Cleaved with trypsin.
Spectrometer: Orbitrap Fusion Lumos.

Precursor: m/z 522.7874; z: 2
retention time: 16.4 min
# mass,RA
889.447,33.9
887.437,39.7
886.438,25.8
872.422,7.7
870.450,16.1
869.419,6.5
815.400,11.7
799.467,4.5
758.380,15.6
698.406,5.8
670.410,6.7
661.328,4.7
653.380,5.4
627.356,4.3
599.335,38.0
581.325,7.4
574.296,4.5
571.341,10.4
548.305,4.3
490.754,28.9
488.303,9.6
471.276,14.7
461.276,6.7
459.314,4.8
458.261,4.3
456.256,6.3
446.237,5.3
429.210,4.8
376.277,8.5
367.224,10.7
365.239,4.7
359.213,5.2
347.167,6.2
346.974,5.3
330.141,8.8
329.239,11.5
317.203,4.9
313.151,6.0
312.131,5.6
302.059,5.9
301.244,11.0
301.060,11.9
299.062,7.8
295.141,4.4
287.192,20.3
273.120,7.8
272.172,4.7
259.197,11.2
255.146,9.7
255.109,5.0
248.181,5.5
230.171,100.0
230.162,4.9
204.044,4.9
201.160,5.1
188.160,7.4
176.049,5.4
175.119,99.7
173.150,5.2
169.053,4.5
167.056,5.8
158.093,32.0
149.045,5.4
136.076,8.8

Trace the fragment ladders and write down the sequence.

Neutral precursor mass: 1043.560 Da, from m/z 522.7874 at charge 2+.

y ions in order from the C-terminus, measured from water plus a proton (19.018):
y1 175.119: +156.101 = R
y3 347.167: +172.048 = a mass that would fit D + G
y4 446.237: +99.070 = V
y5 574.296: +128.059 = Q
y6 661.328: +87.032 = S
y7 758.380: +97.052 = P
Final y -> MH+: 286.19 = G with the terminal +229.16

Reading from the N-terminal end, the b series starts at a proton (1.007):
b1 287.192: +286.185 = G with the terminal +229.16
b3 471.276: +184.084 = a mass that would fit P + S
b4 599.335: +128.059 = Q
b5 698.406: +99.071 = V
b7 870.450: +172.044 = a mass that would fit D + G
Last b ion to MH+ minus water: 156.11 = R

Result: [+229.1629]-GPSQV[gap 172.044]R, incomplete where a mass is shown.

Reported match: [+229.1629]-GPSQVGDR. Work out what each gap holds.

- GD: calculated 172.048, observed 172.044
Total: 1043.556 Da calculated, 1043.560 Da from the precursor.

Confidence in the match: 0.99
Explained peaks:
230.171: intact tag
175.119: y1
599.335: b4
158.093: y1-NH3
287.192: b1
870.450: b7
758.380: y7
471.276: b3
259.197: a1
571.341: a4
330.141: y3-NH3
273.120: y2-NH3
581.325: b4-H2O
670.410: a5
347.167: y3
313.151: PSQ internal
698.406: b5
446.237: y4
429.210: y4-NH3
661.328: y6
574.296: y5
295.141: PSQ-H2O internal